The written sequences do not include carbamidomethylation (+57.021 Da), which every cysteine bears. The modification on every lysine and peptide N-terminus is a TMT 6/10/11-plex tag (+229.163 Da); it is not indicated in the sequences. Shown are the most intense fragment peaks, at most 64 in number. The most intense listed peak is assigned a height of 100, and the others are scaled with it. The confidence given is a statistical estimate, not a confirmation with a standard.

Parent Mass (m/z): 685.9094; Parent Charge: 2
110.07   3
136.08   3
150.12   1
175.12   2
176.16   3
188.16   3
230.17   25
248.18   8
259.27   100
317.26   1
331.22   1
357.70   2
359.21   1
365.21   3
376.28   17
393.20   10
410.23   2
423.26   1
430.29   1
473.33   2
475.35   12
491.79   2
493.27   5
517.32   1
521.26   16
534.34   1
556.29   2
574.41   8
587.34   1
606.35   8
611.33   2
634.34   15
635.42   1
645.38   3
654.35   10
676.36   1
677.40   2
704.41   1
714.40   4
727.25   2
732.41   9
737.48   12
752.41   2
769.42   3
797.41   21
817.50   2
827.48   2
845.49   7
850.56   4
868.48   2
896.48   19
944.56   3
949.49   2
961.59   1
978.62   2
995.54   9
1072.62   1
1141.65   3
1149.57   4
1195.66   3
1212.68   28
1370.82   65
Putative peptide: M[Dioxidation]QIYVVK 90%
Monoisotopic mass: 1369.8045 Da | Mass error: -0.2 ppm | Share of listed intensity explained: 54% | Bonds covered: 6 of 6 | From protein: Cortical fragment-lytic enzyme (sleL, P37531) | Neutral mass: 1369.804 Da
Fragment matches: Y immonium at 136.08 | tag ion at 230.17 | a1 at 365.21 | y1 at 376.28 | b1 at 393.20 | y2 at 475.35 | a2 at 493.27 | b2 at 521.26 | y3 at 574.41 | a3 at 606.35 | b3 at 634.34 | precursor-NH3 2+ at 677.40 | y4 at 737.48 | a4 at 769.42 | b4 at 797.41 | y5 at 850.56 | a5 at 868.48 | b5 at 896.48 | y6-NH3 at 961.59 | y6 at 978.62 | b6 at 995.54 | precursor at 1370.82

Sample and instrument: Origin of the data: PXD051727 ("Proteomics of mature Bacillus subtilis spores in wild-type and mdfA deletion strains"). The sample is from Bacillus subtilis PY79. The protease used was trypsin. The data come from Orbitrap Fusion.